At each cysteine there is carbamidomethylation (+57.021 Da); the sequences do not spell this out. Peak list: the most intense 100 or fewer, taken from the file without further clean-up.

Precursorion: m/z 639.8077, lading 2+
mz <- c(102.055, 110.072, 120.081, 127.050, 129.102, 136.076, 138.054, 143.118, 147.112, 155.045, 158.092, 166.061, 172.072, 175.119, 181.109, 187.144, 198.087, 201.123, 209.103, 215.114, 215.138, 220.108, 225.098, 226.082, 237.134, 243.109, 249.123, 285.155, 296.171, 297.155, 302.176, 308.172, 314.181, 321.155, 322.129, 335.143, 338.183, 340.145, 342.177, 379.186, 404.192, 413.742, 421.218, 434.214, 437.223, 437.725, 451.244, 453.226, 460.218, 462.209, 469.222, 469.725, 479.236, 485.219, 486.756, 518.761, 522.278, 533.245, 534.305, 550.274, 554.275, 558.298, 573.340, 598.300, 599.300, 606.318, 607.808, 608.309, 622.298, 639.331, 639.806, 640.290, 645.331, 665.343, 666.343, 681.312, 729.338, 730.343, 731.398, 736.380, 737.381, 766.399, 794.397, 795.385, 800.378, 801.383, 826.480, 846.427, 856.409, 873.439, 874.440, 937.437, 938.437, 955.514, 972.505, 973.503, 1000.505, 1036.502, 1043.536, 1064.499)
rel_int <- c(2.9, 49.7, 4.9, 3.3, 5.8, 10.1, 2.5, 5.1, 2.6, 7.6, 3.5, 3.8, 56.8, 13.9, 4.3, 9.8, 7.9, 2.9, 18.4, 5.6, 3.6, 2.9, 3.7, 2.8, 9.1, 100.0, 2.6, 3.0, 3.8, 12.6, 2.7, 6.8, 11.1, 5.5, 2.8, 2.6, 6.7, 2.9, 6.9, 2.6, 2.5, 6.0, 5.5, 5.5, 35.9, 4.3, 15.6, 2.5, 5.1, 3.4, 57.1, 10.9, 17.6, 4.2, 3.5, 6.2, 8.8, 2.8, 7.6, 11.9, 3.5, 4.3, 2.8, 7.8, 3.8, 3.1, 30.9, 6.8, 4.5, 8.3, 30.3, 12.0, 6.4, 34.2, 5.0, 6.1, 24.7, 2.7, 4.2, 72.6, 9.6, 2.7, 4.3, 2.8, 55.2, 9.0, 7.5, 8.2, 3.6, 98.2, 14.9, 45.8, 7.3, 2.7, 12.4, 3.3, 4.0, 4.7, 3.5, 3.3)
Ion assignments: 175.119 y1+ +R, 338.183 y2+ +Y, 485.219 y3+ +M[Oxidation], 598.300 y4+ +I, 729.338 y5+ +M, 800.378 y6+ +A, 937.437 y7+ +H, 469.222 y7++, 1036.502 y8+ +V, 518.761 y8++, 554.275 y9++ +A, 172.072 b2+ +GN, 243.109 b3+ +A, 342.177 b4+ +V, 479.236 b5+ +H, 550.274 b6+ +A, 681.312 b7+ +M, 794.397 b8+ +I, 158.092 y1-NH3+, 321.155 y2-NH3+, 421.218 y3-CH4SO+, 534.305 y4-CH4SO+, 665.343 y5-CH4SO+, 736.380 y6-CH4SO+, 873.439 y7-CH4SO+, 437.223 y7-CH4SO++, 972.505 y8-CH4SO+, 486.756 y8-CH4SO++, 155.045 b2-NH3+, 225.098 b3-H2O+, 226.082 b3-NH3+, 462.209 b5-NH3+, 533.245 b6-NH3+, 215.114 a3+, 314.181 a4+, 451.244 a5+, 522.278 a6+, 766.399 a8+, 607.808 parent-CH4SO++, 639.806 parent++, 181.109 internal HA-CO, 209.103 internal HA, 237.134 internal VH, 285.155 internal NAV, 308.172 internal AVH, 340.145 internal HAM, 453.226 internal HAMI, 110.072 immonium H, 136.076 immonium Y, 437.725 y7-CH4SO++ iso1, 469.725 y7++ iso1, 599.300 y4+ iso1, 608.309 parent-CH4SO++ iso1, 666.343 y5-CH4SO+ iso1, 730.343 y5+ iso1, 737.381 y6-CH4SO+ iso1, 801.383 y6+ iso1, 874.440 y7-CH4SO+ iso1, 938.437 y7+ iso1, 973.503 y8-CH4SO+ iso1
Plausible peptides:
1) GNAVHAMIM[Oxidation]YR - 0.99
Mods: oxidation on M9
Theoretical neutral mass: 1277.6009 Da
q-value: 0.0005
Source protein: Carnitine O-palmitoyltransferase 1, muscle isoform (Cpt1b, Q924X2)
Protein positions: 275-285
Taxon: Mus musculus
Precursor neutral mass: 1277.601 Da
Cleavage: one end was not made by the enzyme

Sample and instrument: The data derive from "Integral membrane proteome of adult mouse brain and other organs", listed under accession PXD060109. Source species: Mus musculus. The sample: genotype: wild type; material: heart; extract: integral membrane fraction (carbonate-extracted); time: adult. The protease here was trypsin.